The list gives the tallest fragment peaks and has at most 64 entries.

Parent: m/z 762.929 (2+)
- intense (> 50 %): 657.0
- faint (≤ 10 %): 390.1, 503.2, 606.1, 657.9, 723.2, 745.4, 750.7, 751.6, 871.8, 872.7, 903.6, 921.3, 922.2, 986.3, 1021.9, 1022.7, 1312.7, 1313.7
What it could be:
#1 LVPGEEIDLGIEIK [60%]
Fragment ions:
1312.7	y12+
657.0	y12++
1313.7	y12+ M+1

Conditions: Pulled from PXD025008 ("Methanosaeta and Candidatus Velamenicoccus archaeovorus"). Sample details: run type: fraction series; organism: Methanosaeta and Candidatus Velamenicoccus archaeovorus (enrichment culture); material: cells; medium: methanogenic medium with limonene as carbon source; extract: 10 000 S pellet (10kS cells); fraction: gel slice 02. The proteins underwent trypsin digestion. The measurements used LTQ Orbitrap Velos as the mass spectrometer and CID for fragmentation. Fragment tolerance: 0.5 m/z.